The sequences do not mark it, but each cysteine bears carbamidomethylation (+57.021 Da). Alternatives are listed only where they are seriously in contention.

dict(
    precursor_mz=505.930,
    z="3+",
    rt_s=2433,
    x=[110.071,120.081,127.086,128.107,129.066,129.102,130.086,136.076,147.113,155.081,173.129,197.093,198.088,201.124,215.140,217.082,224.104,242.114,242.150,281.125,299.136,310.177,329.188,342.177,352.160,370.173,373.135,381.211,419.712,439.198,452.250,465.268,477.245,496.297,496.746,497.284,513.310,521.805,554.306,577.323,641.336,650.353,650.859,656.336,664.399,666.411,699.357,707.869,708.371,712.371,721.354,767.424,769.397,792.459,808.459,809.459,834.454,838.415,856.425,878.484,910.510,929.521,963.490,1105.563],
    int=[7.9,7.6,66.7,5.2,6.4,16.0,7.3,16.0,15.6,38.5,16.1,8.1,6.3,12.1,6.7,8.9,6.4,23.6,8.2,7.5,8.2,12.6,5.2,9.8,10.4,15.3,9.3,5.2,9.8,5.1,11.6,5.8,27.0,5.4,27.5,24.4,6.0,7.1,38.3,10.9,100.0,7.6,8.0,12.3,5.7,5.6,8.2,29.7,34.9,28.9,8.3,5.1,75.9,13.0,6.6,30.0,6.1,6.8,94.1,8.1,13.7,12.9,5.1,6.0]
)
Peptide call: TN(deam)EQIHQLVAAYK, probability 98%
Modified residues: deamidation on N2
Elemental formula: C67H106N18O22
Calculated mass: 1514.7729 Da
Share of listed intensity explained: 23%
Bond coverage: 10 of 12
Precursor neutral mass: 1514.768 Da
Residues the ladder does not order: E3-Q4, L8-V9
Interpreted peaks: 147.113 is y1, 310.177 is y2, 381.211 is y3, 452.250 is y4, 664.399 is y6, 792.459 is y7, 929.521 is y8, 465.268 is y8++, 521.805 is y9++, 650.353 is y11++, 707.869 is y12++, 217.082 is b2, 129.102 is y1-H2O, 130.086 is y1-NH3, 577.323 is y10-NH3++, 699.357 is y12-NH3++, 110.071 is immonium H, 136.076 is immonium Y, 650.859 is y11++ 13C, 708.371 is y12++ 13C

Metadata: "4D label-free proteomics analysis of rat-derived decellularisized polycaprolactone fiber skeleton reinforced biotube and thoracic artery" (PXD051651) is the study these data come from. Taxon: Rattus norvegicus. Decellularized scaffolds trypsin-digested; peptides separated on EASY-nLC 1000 nano-UHPLC, NSI ionization, analysed label-free (4D) on Orbitrap Exploris 480. Experimental condition: material: decellularized polycaprolactone fiber reinforced biotube. The proteins underwent trypsin digestion. Dissociation method: HCD.